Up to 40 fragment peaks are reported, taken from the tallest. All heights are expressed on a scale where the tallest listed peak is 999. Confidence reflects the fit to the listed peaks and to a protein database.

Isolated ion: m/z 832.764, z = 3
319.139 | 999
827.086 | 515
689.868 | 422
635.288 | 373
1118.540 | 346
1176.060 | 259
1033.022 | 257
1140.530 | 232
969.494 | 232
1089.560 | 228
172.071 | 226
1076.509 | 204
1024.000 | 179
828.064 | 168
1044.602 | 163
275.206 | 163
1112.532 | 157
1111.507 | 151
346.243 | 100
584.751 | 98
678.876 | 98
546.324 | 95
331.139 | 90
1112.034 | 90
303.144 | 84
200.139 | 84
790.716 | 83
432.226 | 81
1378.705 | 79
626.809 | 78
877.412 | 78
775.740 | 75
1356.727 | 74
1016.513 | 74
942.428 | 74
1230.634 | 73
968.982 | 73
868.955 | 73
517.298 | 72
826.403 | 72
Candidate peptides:
#1 NGFIQSLKDDPSQSANLLAEAKK, carrying a sodium ion in place of a proton (+21.982 Da) at an undetermined site (prob. 0.40)
Peak annotations: 275.206 -> y2 | 346.243 -> y3 | 546.324 -> y5 | 1044.602 -> y10 | 1356.727 -> y13 | 678.876 -> y13++ | 868.955 -> y16++ | 968.982 -> y18++ | 1033.022 -> y19++ | 1089.560 -> y20++ | 775.740 -> y21+++ | 172.071 -> b2 | 319.139 -> b3 | 432.226 -> b4 | 1140.530 -> b10 | 1112.532 -> a10 | 827.086 -> prec-NH3+++ | 200.139 -> internal AK

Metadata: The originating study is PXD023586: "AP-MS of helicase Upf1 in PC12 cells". Sample: Rattus norvegicus. Recorded for this sample: strain: PC12; material: cells; treatment: none (naive); extract: immunoprecipitate, on-bead tryptic digest; mixed pair: Upf1 IP (heavy 18O) and IgG control IP (light 16O). The protease here was trypsin. Tandem mass spectra were obtained on Q Exactive by means of HCD fragmentation.